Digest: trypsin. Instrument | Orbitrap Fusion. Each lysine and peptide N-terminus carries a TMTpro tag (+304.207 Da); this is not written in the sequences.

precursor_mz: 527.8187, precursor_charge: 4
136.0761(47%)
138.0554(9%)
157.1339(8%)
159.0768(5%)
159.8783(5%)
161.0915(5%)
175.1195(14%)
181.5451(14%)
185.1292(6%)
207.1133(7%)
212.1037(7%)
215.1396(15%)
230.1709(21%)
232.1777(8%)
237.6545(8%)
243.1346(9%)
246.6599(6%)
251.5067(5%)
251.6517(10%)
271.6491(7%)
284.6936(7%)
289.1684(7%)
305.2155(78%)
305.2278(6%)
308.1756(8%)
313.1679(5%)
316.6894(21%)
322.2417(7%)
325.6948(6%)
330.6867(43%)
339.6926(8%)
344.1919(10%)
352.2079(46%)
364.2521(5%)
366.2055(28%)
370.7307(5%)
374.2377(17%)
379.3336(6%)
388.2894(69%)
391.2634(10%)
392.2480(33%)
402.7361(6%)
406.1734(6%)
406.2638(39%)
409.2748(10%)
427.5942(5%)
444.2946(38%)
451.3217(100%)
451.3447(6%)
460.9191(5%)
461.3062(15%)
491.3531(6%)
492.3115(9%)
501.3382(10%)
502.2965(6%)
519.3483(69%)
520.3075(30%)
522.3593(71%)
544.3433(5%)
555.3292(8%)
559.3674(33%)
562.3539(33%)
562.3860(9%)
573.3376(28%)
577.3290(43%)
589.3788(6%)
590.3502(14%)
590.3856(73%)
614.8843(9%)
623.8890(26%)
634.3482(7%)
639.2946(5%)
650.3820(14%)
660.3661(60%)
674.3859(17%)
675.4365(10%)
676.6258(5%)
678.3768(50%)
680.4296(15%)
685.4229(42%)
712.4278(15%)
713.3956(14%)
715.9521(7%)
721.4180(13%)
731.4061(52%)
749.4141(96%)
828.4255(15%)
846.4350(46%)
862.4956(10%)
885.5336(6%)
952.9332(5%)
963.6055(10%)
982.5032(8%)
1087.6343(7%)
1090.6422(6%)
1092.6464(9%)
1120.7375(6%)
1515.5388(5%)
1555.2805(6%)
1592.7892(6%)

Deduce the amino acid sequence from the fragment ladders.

The precursor at m/z 527.8187, charge 4+, has a neutral mass of 2107.246 Da.

In the y series, reading runs from the C-terminus and begins at water plus a proton (19.018):
y1 451.3217: +432.3039 = K(+304.21)
y2 522.3593: +71.0376 = A
y3 685.4229: +163.0636 = Y
Remainder from the last y ion to MH+: 1422.83 = an unread stretch

The b ladder begins at 1.007 (a proton) and is read from the N-terminus:
b1 392.2480: +391.2407 = S with the terminal +304.21
b2 520.3075: +128.0595 = Q
b3 577.3290: +57.0215 = G
b4 678.3768: +101.0478 = T
b5 749.4141: +71.0373 = A
b6 862.4956: +113.0815 = L/I

b 862.4956 plus y 685.4229 differs from the neutral mass plus two protons by 561.34 = a gap consistent with E + K(+304.21)

So far the sequence reads SQGTAL(561.34 Da)YAK, with masses in place of the unread parts. Any L could be I.

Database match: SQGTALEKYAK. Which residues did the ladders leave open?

Gap 561.34 -> EK[+304.2071] (561.345)
Its calculated mass is 2107.246 Da, and the precursor gives 2107.246.

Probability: 0.99
Annotated peaks: 451.3217 y1, 522.3593 y2, 685.4229 y3, 559.3674 y4++, 623.8890 y5++, 680.4296 y6++, 715.9521 y7++, 392.2480 b1, 520.3075 b2, 577.3290 b3, 678.3768 b4, 749.4141 b5, 862.4956 b6, 712.4278 b8++, 614.8843 y5-H2O++, 502.2965 b2-H2O, 660.3661 b4-H2O, 731.4061 b5-H2O, 364.2521 a1, 492.3115 a2, 650.3820 a4, 721.4180 a5, 675.4365 int LEK, 136.0761 imm. Y, 305.2155 whole tag